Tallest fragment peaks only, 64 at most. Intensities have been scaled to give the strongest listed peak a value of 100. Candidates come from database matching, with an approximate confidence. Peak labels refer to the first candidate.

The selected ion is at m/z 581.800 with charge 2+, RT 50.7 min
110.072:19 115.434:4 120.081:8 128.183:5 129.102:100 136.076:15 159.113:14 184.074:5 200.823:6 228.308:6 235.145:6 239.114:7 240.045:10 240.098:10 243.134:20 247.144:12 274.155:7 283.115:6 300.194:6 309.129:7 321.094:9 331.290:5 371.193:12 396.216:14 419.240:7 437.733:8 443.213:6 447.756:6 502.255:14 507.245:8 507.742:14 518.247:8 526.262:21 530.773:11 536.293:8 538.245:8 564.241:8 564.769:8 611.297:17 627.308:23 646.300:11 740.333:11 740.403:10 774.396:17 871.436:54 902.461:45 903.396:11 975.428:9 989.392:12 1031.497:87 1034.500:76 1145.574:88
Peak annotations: 526.262 = y4, 627.308 = y5 +T, 740.403 = y6 +L, 871.436 = y7 +M, 1034.500 = y8 +Y, 536.293 = b4, 774.396 = b6 +TH, 902.461 = b7 +Q, 1031.497 = b8 +E, 243.134 = y2-H2O, 371.193 = y3-H2O, 274.155 = b2-H2O, 443.213 = b7-NH3^2, 507.245 = b8-H2O^2, 507.742 = b8-NH3^2, 239.114 = int. TH, 110.072 = H immonium, 136.076 = Y immonium
Top hit: KYMLTHQEL 99%
Theoretical neutral mass: 1161.5852 Da
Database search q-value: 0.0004
Source protein: Kinesin-like protein KIF23 (KIF23, Q02241)
Neutral mass: 1161.585 Da

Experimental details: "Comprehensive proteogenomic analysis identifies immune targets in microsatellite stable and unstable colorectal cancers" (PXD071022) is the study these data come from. Taxonomy: Homo sapiens. Sample conditions: material: primary tumor tissue (colon); clinical group: mucinous adenocarcinoma; extract: HLA class I peptides (W6/32 immunoprecipitation). The experiment did not involve protease digestion of the sample. Recorded on Orbitrap Ascend.